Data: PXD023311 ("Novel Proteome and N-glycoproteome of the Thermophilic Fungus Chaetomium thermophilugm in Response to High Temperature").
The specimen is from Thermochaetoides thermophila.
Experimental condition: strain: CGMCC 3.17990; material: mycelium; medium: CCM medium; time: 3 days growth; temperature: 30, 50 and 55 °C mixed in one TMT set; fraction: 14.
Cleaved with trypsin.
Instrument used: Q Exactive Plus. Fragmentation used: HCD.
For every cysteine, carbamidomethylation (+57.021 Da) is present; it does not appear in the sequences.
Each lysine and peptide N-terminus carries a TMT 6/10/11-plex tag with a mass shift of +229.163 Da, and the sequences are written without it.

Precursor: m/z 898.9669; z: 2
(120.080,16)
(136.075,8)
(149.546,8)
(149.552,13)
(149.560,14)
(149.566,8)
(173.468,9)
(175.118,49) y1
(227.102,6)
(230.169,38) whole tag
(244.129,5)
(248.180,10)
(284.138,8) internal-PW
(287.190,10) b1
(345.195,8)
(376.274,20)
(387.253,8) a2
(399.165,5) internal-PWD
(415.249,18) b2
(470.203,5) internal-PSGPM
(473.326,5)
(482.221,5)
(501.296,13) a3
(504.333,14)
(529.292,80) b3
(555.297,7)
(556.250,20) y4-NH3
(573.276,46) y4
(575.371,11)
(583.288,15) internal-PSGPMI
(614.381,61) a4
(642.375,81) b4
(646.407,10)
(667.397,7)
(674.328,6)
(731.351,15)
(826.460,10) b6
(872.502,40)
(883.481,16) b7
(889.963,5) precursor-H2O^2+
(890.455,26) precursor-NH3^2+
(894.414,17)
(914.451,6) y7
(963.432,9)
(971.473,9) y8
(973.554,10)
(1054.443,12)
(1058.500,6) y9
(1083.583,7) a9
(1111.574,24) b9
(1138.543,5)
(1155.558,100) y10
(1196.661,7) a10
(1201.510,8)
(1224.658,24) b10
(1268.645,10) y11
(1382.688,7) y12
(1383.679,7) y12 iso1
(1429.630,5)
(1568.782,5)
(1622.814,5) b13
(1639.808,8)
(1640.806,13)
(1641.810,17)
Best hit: GQNIPSGPMIPWDR (99%)
Mods: only the fixed ones | Monoisotopic mass: 1795.9242 Da | Backbone bonds with an ion: 10 of 13 | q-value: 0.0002